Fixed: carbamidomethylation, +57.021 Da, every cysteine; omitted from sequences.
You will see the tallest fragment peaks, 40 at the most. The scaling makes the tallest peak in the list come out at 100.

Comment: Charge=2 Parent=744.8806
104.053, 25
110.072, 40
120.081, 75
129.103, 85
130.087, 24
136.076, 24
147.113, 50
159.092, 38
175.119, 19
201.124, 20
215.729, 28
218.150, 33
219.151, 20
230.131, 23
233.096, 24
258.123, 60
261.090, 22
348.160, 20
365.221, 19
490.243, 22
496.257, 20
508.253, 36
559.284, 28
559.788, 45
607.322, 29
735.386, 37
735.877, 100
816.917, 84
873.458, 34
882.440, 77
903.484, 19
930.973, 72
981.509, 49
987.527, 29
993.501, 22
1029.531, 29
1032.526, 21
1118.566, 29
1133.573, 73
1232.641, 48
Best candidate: EQLHVSAVEMFAK (firm, 99%)
Molecular formula: C66H105N17O20S | Calculated monoisotopic mass: 1487.7442 Da | Mass error: +1.6 ppm | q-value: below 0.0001 | From protein: Tetratricopeptide repeat protein 38 (Ttc38, A3KMP2) | Location: 105-117 | Precursor neutral mass: 1487.747 Da | Order not fixed by the main ion series: E1-L3, S6-E9
Assigned peaks:
104.053, 25 <immonium M>
110.072, 40 <immonium H>
120.081, 75 <immonium F>
129.103, 85 <y1-18>
130.087, 24 <y1-17>
136.076, 24 <n/a>
147.113, 50 <y1>
159.092, 38 <n/a>
175.119, 19 <n/a>
201.124, 20 <y2-17>
215.729, 28 <n/a>
218.150, 33 <y2>
219.151, 20 <n/a>
230.131, 23 <n/a>
233.096, 24 <int. EM-28>
258.123, 60 <n/a>
261.090, 22 <int. EM>
348.160, 20 <n/a>
365.221, 19 <y3>
490.243, 22 <b4-18>
496.257, 20 <y4>
508.253, 36 <b4>
559.284, 28 <n/a>
559.788, 45 <y10(2+)>
607.322, 29 <b5>
735.386, 37 <n/a>
735.877, 100 <parent-18(2+)>
816.917, 84 <n/a>
873.458, 34 <n/a>
882.440, 77 <y8>
903.484, 19 <n/a>
930.973, 72 <n/a>
981.509, 49 <y9>
987.527, 29 <n/a>
993.501, 22 <b9>
1029.531, 29 <n/a>
1032.526, 21 <n/a>
1118.566, 29 <y10>
1133.573, 73 <n/a>
1232.641, 48 <n/a>
Likely interfering peptide: WAVTEEEQGISLK [z=2] - b2 258.123, y8 903.484, y9 1032.526, y10 1133.573, y11 1232.641

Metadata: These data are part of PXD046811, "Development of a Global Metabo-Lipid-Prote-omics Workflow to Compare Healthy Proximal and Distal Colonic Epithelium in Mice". Taxon: Mus musculus. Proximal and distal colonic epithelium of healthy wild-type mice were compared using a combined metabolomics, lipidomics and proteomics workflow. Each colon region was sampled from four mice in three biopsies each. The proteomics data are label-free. Sample conditions: genotype: wild type; health: healthy. Digestion was done with trypsin. Fragmentation: HCD; instrument: Q Exactive HF-X.